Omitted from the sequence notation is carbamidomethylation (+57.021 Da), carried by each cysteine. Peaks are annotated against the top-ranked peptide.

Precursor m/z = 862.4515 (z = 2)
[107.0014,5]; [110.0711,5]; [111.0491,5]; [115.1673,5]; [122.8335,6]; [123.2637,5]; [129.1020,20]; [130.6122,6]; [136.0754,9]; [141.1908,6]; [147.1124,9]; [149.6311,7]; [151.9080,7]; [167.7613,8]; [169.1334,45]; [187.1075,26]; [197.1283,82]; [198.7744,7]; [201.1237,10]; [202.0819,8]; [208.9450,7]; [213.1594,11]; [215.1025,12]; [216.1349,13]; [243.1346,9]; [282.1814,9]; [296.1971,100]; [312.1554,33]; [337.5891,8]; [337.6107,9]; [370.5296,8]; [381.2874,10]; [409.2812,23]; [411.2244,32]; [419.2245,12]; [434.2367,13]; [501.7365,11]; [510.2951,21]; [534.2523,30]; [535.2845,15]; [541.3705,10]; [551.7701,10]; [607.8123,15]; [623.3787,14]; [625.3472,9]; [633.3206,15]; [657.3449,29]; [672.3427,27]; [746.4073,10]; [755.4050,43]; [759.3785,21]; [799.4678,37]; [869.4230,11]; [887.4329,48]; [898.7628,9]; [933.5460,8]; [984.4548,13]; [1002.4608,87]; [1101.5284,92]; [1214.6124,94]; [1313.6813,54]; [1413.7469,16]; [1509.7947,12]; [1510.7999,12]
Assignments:
  110.0711 imm. H
  169.1334 int(VP-CO)
  187.1075 a2+
  197.1283 int(VP)
  213.1594 int(VI)
  215.1025 b2+
  296.1971 int(VPV)
  312.1554 b3+
  409.2812 int(PVVI)
  411.2244 b4+
  434.2367 y4+
  501.7365 y9++
  510.2951 b5+
  535.2845 y5+
  607.8123 y11++
  623.3787 b6+
  657.3449 y12++
  672.3427 y6+
  746.4073 y14-H2O++
  755.4050 y14++
  759.3785 y7+
  869.4230 y8-H2O+
  887.4329 y8+
  984.4548 y9-H2O+
  1002.4608 y9+
  1101.5284 y10+
  1214.6124 y11+
  1313.6813 y12+
  1509.7947 y14+
  1510.7999 y14+ iso1
First choice: DVPVVIVDQSHTATSR, probability 99%
Formula: C73H122N22O26; Calculated monoisotopic mass: 1722.8901 Da; Error: -0.9 ppm; Share of listed intensity explained: 74%; Backbone bonds with an ion: 11 of 15; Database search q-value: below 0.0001; Precursor neutral mass: 1722.888 Da; Stretches of unproven order: D1-V2, A13-R16

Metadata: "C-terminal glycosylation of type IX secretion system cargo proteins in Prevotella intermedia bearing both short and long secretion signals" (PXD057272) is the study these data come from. The specimen is from Prevotella intermedia ATCC 25611 = DSM 20706. The sample: strain: ATCC 25611; medium: brain-heart infusion and tryptic soy broth with hemin, vitamin K and cysteine; time: 24 h growth. The protease used was trypsin. Acquisition was done on Orbitrap Fusion Lumos.